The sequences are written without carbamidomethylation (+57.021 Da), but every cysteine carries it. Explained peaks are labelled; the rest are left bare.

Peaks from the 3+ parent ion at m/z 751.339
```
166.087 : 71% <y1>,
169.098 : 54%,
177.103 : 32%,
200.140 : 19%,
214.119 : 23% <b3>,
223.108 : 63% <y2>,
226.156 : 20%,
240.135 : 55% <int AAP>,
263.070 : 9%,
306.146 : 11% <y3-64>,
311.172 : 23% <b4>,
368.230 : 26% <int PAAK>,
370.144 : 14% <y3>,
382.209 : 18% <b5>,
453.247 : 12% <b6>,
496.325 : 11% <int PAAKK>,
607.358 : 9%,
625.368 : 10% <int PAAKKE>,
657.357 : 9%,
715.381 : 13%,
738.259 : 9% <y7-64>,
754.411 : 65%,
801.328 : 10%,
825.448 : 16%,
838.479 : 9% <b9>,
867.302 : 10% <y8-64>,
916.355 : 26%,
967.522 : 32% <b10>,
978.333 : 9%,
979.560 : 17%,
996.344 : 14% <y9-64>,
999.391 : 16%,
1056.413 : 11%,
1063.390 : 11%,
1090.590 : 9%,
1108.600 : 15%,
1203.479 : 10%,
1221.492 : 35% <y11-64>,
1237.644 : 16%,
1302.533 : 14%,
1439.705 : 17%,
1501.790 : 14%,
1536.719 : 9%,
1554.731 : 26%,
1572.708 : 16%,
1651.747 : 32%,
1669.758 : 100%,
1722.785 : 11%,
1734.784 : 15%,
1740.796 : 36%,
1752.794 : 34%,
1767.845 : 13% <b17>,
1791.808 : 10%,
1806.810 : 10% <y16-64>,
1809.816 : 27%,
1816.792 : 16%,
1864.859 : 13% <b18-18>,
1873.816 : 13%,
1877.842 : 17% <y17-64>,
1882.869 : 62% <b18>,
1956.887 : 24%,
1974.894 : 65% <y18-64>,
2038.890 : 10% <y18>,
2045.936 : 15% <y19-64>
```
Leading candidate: AAAPAAKKEEPKEESDDDM[+15.9949]GF, 99%
Mods: oxidation on M19
Chemical formula: C94H146N24O38S
Monoisotopic mass: 2250.9951 Da
Intensity explained: 45%
Bond coverage: 10 of 20
From protein: Large ribosomal subunit protein uL10 (rplp-0, Q93572)
Cleavage: one end was not made by the enzyme
Order not fixed by the main ion series: K7-E9, P11-D17

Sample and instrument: The analysed material came from Caenorhabditis elegans. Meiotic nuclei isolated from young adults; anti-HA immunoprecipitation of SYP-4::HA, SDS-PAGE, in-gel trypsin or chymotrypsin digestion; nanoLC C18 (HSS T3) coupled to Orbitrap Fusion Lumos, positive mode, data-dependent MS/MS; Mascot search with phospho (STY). Conditions of this sample: strain: syp-4::ha(ie29); gfp::cosa-1(meIs8); genotype: HA-tagged SYP-4, GFP-tagged COSA-1; material: meiotic nuclei from germline; time: young adult (48 hours after L1); medium: peptone-enriched nematode growth medium with E. coli OP50; treatment: bait: anti-HA antibody (SYP-4::HA); extract: anti-HA immunoprecipitation, in-gel digestion. Digestion was done with chymotrypsin.